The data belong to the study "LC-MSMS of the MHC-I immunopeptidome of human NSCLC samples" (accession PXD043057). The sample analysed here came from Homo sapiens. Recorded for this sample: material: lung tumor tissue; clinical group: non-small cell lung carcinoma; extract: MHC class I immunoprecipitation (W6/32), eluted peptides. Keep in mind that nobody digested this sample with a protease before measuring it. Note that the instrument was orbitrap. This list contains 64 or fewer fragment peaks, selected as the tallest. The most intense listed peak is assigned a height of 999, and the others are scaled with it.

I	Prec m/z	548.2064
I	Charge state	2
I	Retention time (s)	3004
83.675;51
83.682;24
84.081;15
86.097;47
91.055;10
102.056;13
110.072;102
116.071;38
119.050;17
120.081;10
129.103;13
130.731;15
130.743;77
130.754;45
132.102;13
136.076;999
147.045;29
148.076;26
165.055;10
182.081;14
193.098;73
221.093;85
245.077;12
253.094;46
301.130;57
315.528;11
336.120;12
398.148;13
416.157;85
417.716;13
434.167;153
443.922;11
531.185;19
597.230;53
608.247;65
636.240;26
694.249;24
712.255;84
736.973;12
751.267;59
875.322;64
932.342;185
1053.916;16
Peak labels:
182.081	y1 +Y
434.167	y3 +HD
597.230	y4 +Y
712.255	y5 +D
875.322	y6 +Y
932.342	y7 +G
221.093	b2 +YG
416.157	y3-H2O
694.249	y5-H2O
193.098	a2
253.094	internal-HD
301.130	internal-YH
336.120	internal-GYD
531.185	internal-DYHD
110.072	imm. H
136.076	imm. Y
Suggested sequence: YGYDYHDY - high
Formula: C52H58N10O17; Precursor error: +0.1 ppm; Bonds covered: 6 of 7; Order not fixed by the main ion series: H6-D7